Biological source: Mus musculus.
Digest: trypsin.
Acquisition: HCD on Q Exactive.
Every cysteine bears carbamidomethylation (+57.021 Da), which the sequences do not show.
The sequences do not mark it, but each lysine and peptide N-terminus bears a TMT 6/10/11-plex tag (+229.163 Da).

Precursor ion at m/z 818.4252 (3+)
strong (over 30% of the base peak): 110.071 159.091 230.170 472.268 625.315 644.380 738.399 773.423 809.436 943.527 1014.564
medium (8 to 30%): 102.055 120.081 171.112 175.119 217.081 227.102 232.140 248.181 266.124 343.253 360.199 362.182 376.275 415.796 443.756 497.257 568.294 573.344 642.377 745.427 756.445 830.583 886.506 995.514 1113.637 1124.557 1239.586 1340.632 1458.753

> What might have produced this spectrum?
LTEAELGAVTDEWALGAHQGR - 99%

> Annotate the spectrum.
| m/z | ion |
|---|---|
| 102.06 | immonium E |
| 110.07 | immonium H |
| 159.09 | immonium W |
| 171.11 | int(LG) |
| 175.12 | y1 |
| 217.08 | int(TD) |
| 230.17 | intact tag |
| 232.14 | y2 |
| 266.12 | int(HQ) |
| 343.25 | b1 |
| 360.20 | y3 |
| 497.26 | y4 |
| 568.29 | y5 |
| 573.34 | b3 |
| 625.32 | y6 |
| 644.38 | b4 |
| 738.40 | y7 |
| 745.43 | a5 |
| 773.42 | b5 |
| 809.44 | y8 |
| 886.51 | b6 |
| 943.53 | b7 |
| 995.51 | y9 |
| 1014.56 | b8 |
| 1113.64 | b9 |
| 1124.56 | y10 |
| 1239.59 | y11 |
| 1340.63 | y12 |
| 1458.75 | b12 |